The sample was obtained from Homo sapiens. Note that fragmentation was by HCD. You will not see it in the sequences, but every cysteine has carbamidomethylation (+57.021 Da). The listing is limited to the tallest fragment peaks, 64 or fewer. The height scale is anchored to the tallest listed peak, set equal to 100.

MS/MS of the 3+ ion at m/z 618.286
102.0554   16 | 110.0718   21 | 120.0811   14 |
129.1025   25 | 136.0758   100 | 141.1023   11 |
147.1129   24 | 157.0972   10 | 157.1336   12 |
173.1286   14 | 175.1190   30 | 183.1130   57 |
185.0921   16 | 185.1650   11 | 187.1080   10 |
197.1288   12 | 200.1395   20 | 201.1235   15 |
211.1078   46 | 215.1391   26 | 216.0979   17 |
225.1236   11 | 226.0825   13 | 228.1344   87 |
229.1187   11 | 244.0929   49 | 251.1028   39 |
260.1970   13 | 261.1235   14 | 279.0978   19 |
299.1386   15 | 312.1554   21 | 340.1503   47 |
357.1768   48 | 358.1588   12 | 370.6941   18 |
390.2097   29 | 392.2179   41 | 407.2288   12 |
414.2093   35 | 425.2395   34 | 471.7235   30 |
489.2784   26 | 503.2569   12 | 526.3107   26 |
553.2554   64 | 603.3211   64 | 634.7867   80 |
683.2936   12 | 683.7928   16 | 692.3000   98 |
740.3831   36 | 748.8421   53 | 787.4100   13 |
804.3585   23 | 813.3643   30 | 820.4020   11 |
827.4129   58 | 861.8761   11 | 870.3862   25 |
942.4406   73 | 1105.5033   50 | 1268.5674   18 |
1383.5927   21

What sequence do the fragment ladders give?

The precursor ion (m/z 618.286, charge 3+) has a neutral mass of 1851.836 Da.

In the y series, reading runs from the C-terminus and begins at water plus a proton (19.018):
y1 175.1190: +156.1012 = R
y3 390.2097: +215.0907 = a gap that could be N + T, or Q + S
y4 489.2784: +99.0687 = V
y5 603.3211: +114.0427 = N
y6 740.3831: +137.0620 = H
y7 827.4129: +87.0298 = S
y8 942.4406: +115.0277 = D
y9 1105.5033: +163.0627 = Y
y10 1268.5674: +163.0641 = Y
y11 1383.5927: +115.0253 = D
What remains between the final y ion and the whole peptide (MH+)? 469.25 = an unassigned stretch

b series, N-terminal end first, starting from the mass of a proton (1.007):
b2 228.1344: +227.1271 = a gap that could be A + R, or L/I + N, or Q + V
b3 357.1768: +129.0424 = E

b 357.1768 plus y 1383.5927 differs from the neutral mass plus two protons by 113.08 = L/I

Result: [gap 227.1271]ELDYYDSHNV[gap 215.0907]R, incomplete where a mass is shown. L stands for leucine or isoleucine, which have the same mass.

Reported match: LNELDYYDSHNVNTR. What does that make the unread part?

Gap 227.1271 -> LN (227.127)
Gap 215.0907 -> NT (215.091)
Total: 1851.839 Da calculated, 1851.836 Da from the precursor.

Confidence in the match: very high, 99%
Peak assignments: imm. Y = 136.0758, y11++ = 692.3000, b2 = 228.1344, y10++ = 634.7867, y8 = 942.4406, y9++ = 553.2554, y5 = 603.3211, y7 = 827.4129, y12++ = 748.8421, y9 = 1105.5033, int(NE) = 244.0929, b3 = 357.1768, b3-NH3 = 340.1503, b2-NH3 = 211.1078, int(DY-CO) = 251.1028, y6 = 740.3831, y7++ = 414.2093, y8++ = 471.7235, y13++ = 813.3643, y1 = 175.1190, y3 = 390.2097, y4 = 489.2784, y14++ = 870.3862, y13-H2O++ = 804.3585, y11 = 1383.5927, imm. H = 110.0718, a2 = 200.1395, int(DY) = 279.0978, y10 = 1268.5674, y6++ = 370.6941, int(NT) = 216.0979, y11-NH3++ = 683.7928, imm. E = 102.0554, int(LD-CO) = 201.1235, int(NE-H2O) = 226.0825, int(ELD) = 358.1588, y11-H2O++ = 683.2936, y14-NH3++ = 861.8761, int(LD) = 229.1187